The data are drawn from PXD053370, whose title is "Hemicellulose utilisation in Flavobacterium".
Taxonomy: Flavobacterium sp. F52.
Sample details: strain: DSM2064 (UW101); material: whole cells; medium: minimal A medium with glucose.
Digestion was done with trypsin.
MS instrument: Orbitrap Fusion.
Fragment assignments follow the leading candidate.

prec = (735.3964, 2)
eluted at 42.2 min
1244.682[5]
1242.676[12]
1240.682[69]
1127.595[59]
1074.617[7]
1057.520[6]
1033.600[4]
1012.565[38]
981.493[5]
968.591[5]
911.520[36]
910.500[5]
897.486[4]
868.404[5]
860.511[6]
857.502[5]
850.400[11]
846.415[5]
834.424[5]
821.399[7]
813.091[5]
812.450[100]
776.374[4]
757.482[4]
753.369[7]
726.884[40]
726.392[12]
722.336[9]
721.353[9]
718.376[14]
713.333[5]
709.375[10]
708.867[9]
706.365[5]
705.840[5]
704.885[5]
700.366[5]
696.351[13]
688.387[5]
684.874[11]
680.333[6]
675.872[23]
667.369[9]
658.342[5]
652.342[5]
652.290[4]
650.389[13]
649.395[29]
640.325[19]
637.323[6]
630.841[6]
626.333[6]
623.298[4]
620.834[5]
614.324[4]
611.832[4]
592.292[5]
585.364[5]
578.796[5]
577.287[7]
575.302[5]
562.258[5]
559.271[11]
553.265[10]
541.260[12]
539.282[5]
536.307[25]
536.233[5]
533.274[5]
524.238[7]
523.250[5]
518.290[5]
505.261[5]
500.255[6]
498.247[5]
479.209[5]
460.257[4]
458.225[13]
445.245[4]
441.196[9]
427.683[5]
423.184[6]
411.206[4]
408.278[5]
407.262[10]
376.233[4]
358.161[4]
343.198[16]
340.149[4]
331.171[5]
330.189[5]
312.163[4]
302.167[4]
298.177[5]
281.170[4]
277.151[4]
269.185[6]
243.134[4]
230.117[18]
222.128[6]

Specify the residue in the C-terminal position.
Lysine, written K.

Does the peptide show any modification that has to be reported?
Nope.

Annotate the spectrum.
- b2, 230.117
- int(IE), 243.134
- b3, 343.198
- y3, 407.262
- b4-NH3, 441.196
- b4, 458.225
- int(DTVY), 479.209
- y4-H2O, 518.290
- y4, 536.307
- b5-H2O, 541.260
- int(YIEF), 553.265
- b5, 559.271
- y10-H2O++, 611.832
- y10++, 620.834
- b6-H2O, 640.325
- y5, 649.395
- b6, 658.342
- y11-H2O++, 675.872
- y11++, 684.874
- precursor-H2O++, 726.392
- precursor-NH3++, 726.884
- y6, 812.450
- b7, 821.399
- y7, 911.520
- y8, 1012.565
- y9, 1127.595
- y10, 1240.682

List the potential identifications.
* TQLDTVYIEFLK (high, 99%)

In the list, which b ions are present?
b2, b3, b4, b5, b6 and b7.

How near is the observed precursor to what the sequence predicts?
Calculation gives m/z 735.3979, hence an error of -2.1 ppm.